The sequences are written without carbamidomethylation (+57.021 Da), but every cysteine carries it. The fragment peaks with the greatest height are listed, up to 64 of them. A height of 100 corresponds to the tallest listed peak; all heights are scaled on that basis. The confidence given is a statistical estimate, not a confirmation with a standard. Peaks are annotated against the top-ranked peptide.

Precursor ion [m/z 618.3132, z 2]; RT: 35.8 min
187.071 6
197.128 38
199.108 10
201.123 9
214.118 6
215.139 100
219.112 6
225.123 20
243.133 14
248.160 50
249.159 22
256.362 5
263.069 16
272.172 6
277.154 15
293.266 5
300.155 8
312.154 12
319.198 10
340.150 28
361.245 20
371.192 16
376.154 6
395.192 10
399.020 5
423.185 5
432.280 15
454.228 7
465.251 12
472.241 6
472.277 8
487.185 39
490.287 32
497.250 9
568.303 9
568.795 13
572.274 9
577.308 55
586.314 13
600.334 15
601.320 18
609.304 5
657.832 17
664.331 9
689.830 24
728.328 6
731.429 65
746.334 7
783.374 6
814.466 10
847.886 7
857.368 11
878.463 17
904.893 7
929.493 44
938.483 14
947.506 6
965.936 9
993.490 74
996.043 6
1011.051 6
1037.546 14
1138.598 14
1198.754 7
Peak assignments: 248.160 [y2 +TK] | 361.245 [y3 +L] | 490.287 [y4 +E] | 731.429 [y6 +LQ] | 878.463 [y7 +M(ox)] | 993.490 [y8 +D] | 497.250 [y8 2+] | 243.133 [b2 +EI] | 746.334 [b6] | 472.277 [y4-H2O] | 600.334 [y5-H2O] | 601.320 [y5-NH3] | 814.466 [y7-CH4SO] | 929.493 [y8-CH4SO] | 465.251 [y8-CH4SO 2+] | 225.123 [b2-H2O] | 340.150 [b3-H2O] | 487.185 [b4-H2O] | 728.328 [b6-H2O] | 857.368 [b7-H2O] | 215.139 [a2] | 586.314 [parent-CH4SO 2+] | 609.304 [parent-H2O 2+] | 263.069 [int(DM(ox))] | 371.192 [int(LQE)] | 376.154 [int(IDM(ox))] | 472.241 [int(QELT)]
Best match: EIDM(ox)LQELTK (confident)
PTMs: oxidation on M4; Theoretical neutral mass: 1234.6115 Da; Error: +0.3 ppm; Intensity explained: 60%; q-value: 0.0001; Source protein: NADH dehydrogenase [ubiquinone] flavoprotein 1, mitochondrial (CTHT_0040970, G0SA46); Location: 434-443; Order not shown by the fragments: E1-I2, L5-Q6, T9-K10

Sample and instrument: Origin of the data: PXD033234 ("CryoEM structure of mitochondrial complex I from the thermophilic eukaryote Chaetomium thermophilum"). Species: Thermochaetoides thermophila. Experimental condition: material: purified mitochondrial complex I. Digested with trypsin. The spectra come from Orbitrap Fusion Lumos, and fragmentation was by HCD.